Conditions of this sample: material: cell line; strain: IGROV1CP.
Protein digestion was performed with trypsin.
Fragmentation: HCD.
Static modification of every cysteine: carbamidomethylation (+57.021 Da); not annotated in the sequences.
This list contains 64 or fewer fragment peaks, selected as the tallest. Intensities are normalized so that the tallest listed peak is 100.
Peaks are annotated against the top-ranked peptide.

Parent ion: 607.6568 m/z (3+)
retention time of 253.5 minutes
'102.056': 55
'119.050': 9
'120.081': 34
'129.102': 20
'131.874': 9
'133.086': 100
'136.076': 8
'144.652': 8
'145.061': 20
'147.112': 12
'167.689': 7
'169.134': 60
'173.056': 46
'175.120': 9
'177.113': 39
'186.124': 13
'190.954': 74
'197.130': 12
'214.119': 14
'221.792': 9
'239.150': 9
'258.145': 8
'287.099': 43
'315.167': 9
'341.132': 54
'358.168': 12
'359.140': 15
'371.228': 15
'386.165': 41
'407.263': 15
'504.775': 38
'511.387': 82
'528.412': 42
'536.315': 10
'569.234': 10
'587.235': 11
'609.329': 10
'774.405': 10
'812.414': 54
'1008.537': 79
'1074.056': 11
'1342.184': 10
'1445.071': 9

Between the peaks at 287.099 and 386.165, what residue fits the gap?
Gap 99.066: valine (V), residue mass 99.068.

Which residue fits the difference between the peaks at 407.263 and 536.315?
gap=129.052; residue=glutamate (E); residue mass=129.043

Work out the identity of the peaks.
* 102.06 = immonium E
* 120.08 = immonium F
* 129.10 = y(1)-18
* 145.06 = a(1)
* 147.11 = y(1)
* 173.06 = b(1)
* 287.10 = b(2)
* 315.17 = internal-NSL
* 358.17 = a(3)
* 386.17 = b(3)
* 407.26 = y(3)
* 504.78 = y(8)^2
* 536.32 = y(4)
* 569.23 = b(5)-18
* 587.24 = b(5)
* 812.41 = y(6)
* 1008.54 = y(8)

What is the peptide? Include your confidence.
[Carbamyl]-ENVNSLLPVFEEFLK
How sure: 99%

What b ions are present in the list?
b1, b2, b3 and b5.

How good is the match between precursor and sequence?
Theoretical m/z = 607.6525, thus error = +7.1 ppm.